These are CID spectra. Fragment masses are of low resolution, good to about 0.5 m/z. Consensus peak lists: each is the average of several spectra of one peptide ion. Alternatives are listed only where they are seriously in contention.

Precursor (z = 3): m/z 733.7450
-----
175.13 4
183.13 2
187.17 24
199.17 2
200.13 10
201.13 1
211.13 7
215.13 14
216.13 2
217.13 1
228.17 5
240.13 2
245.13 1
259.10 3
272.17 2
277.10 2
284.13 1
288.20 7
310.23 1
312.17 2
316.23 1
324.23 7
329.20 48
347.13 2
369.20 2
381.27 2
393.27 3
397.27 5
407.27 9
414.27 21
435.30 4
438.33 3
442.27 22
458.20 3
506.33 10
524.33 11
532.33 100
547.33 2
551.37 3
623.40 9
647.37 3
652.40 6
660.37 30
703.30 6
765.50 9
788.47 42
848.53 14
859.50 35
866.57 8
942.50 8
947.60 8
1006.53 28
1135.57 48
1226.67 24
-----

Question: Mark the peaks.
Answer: 532.33 [y4] | 329.20 [b3] | 1135.57 [y9] | 788.47 [y6] | 859.50 [y7] | 660.37 [y5] | 1006.53 [y8] | 187.17 [a2] | 442.27 [b4] | 414.27 [a4] | 215.13 [b2] | 848.53 [b8-H2O] | 524.33 [b10-H2O²⁺ or b10-NH3²⁺] | 765.50 [b7] | 866.57 [b8] | 947.60 [b9-H2O or b17-H2O²⁺] | 288.20 [y2] | 652.40 [b6] | 435.30 [y3] | 175.13 [y1]

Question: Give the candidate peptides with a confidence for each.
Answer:
1. TINIPLLTVVEM[Oxidation]AQQPFLR, probability 0.99